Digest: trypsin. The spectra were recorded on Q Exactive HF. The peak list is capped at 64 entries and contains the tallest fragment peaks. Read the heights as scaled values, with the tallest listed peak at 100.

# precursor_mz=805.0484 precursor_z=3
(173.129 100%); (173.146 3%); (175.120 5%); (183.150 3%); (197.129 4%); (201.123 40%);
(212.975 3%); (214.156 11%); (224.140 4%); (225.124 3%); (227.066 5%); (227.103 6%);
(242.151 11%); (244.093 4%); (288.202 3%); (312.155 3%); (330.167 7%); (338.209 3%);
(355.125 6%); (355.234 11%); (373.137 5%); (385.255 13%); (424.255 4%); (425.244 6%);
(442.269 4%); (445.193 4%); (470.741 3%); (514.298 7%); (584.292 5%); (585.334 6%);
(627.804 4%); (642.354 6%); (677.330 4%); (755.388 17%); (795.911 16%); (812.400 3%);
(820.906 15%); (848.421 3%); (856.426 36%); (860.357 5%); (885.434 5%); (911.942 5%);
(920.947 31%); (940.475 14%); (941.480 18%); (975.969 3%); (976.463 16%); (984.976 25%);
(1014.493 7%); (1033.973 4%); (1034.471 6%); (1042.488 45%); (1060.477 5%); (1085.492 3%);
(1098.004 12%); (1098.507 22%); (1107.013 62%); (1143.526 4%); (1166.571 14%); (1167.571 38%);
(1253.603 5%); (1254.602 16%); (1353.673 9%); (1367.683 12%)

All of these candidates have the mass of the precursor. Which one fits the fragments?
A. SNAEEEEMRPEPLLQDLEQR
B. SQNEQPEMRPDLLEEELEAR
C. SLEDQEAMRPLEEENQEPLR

Option C, SLEDQEAMRPLEEENQEPLR.

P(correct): 99%
What each peak is: 173.129 a2+ | 1107.013 y18++ | 1042.488 y17++ | 201.123 b2+ | 856.426 y14++ | 920.947 y15++ | 984.976 y16++ | 1098.507 y18-NH3++ | 755.388 y12++ | 976.463 y16-NH3++ | 820.906 y13++ | 385.255 y3+ | 1098.004 y18-H2O++ | 1353.673 y11+ | 1014.493 y8+ | 330.167 b3+ | 514.298 y4+ | 227.103 int(EP) | 355.125 int(EDQ-H2O) | 1034.471 y17-NH3++ isotope | 642.354 y5+ | 175.120 y1+ | 373.137 int(EDQ) | 885.434 y7+ | 1060.477 b9+ | 911.942 y15-H2O++ | 244.093 int(DQ) | 1033.973 y17-NH3++ | 445.193 b4+ | 1143.526 y9+ | 677.330 y11++ | 312.155 b3-H2O+ | 975.969 y16-H2O++ | 288.202 y2+ | 812.400 y13-NH3++